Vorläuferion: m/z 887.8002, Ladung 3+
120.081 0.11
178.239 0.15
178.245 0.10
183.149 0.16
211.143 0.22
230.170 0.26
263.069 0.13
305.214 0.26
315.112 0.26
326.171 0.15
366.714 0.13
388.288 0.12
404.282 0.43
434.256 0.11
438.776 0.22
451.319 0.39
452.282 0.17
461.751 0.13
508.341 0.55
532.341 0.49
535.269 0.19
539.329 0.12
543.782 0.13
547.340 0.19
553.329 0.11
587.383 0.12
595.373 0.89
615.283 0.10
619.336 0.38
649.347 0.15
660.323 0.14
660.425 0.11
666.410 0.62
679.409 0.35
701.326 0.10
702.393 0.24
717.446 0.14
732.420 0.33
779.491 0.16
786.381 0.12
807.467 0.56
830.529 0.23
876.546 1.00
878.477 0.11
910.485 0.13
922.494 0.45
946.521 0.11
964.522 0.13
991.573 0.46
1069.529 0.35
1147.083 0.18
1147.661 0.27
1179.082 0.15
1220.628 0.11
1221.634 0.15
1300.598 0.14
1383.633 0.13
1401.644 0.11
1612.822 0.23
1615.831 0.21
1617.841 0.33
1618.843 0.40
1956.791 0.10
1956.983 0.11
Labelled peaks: 451.32 (y1 +K(+304.21)), 508.34 (y2 +G), 595.37 (y3 +S), 666.41 (y4 +A), 779.49 (y5 +L), 876.55 (y6 +P), 438.78 (y6(2+)), 991.57 (y7 +D), 1147.66 (y9 +GV), 404.28 (b1 +(+304.21)-V), 532.34 (b2 +Q), 679.41 (b3 +F), 807.47 (b4 +Q), 922.49 (b5 +D), 1069.53 (b6 +M(+15.99)), 1300.60 (b8 +C(+57.02)A), 1401.64 (b9 +T), 1383.63 (b9-H2O), 183.15 (int(PL-CO)), 211.14 (int(PL)), 263.07 (int(DM(+15.99))), 326.17 (int(DPL)), 120.08 (F immonium), 305.21 (intact tag)
Proposed sequence: (+304.21)-VQFQDM(+15.99)C(+57.02)ATIGVDPLASGK(+304.21) - 99%
PTMs: a TMTpro tag on the N-terminus, oxidation on M6, carbamidomethylation on C7 and a TMTpro tag on K19; Calculated monoisotopic mass: 2660.3799 Da; Intensity explained: 56%; Bond coverage: 16 of 18; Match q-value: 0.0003; Organism: Homo sapiens; Order taken from the database: C7-A8, G11-V12

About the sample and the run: Species of origin: Homo sapiens. Sample details: strain: GSC456; material: glioblastoma stem cells; health: glioblastoma; fraction: 04. Enzymatic digestion was performed using trypsin. Instrument: Orbitrap Fusion Lumos; fragmentation: HCD.